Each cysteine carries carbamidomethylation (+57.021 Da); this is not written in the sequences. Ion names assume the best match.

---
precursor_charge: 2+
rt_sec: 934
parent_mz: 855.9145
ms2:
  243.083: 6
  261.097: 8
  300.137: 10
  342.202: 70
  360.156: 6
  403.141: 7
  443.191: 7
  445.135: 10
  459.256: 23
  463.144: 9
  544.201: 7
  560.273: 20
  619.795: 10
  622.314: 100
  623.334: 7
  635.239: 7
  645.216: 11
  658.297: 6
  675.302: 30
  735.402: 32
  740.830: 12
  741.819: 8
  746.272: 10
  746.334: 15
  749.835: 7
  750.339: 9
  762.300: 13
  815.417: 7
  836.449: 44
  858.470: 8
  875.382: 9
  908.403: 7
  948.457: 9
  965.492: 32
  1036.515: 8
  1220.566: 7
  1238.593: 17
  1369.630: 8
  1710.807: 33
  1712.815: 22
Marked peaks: 459.256 = y4, 622.314 = y5, 735.402 = y6, 836.449 = y7, 965.492 = y8, 1238.593 = y11, 619.795 = y11++, 1369.630 = y12, 749.835 = y13++, 342.202 = b3, 560.273 = b5, 675.302 = b6, 746.334 = b7, 875.382 = b8, 948.457 = y8-NH3, 1220.566 = y11-H2O, 740.830 = y13-H2O++, 360.156 = internal VEM, 750.339 = y13++ iso1
Hits: {"IVEMSDAETIYQSPK": "very strong"}
Calculated monoisotopic mass: 1709.8182 Da
Precursor error: -2.2 ppm
Share of listed intensity explained: 69%
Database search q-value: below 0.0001
Species: Akkermansia muciniphila
Observed mass: 1709.814 Da

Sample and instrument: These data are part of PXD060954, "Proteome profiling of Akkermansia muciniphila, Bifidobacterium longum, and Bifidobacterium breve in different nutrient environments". The sample was obtained from Akkermansia muciniphila ATCC BAA-835. The sample: strain: ATCC BAA-835; treatment: monoculture; medium: BHI base medium; material: cell pellet; time: 24 h. Proteins were subjected to digestion with trypsin. Spectrometer: timsTOF Pro.